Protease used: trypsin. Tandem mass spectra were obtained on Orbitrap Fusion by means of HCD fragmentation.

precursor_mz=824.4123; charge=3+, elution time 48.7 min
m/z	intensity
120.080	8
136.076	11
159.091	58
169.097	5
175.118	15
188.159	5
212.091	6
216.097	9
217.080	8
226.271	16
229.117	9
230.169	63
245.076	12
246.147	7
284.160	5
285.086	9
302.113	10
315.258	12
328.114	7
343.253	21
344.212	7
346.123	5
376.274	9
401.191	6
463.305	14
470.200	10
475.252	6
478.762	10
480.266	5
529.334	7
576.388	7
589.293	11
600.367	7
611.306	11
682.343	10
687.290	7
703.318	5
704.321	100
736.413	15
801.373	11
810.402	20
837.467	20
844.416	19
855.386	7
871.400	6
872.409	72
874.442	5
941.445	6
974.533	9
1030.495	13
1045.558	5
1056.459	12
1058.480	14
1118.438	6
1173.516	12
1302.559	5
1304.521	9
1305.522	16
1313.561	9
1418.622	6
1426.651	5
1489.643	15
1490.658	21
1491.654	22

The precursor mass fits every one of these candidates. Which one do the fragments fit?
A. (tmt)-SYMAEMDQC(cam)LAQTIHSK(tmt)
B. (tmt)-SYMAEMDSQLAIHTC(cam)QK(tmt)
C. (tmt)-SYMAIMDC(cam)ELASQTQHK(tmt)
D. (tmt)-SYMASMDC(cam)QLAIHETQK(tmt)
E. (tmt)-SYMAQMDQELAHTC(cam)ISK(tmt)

E fits best.

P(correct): 0.99
Ion assignments:
  376.274 y_1
  463.305 y_2
  576.388 y_3
  736.413 y_4
  837.467 y_5
  974.533 y_6
  1045.558 y_7
  480.266 b_2
  611.306 b_3
  682.343 b_4
  810.402 b_5
  941.445 b_6
  1056.459 b_7
  1313.561 b_9
  1426.651 b_10
  478.762 y_6-H2O++
  136.076 Imm-Y
  230.169 whole tag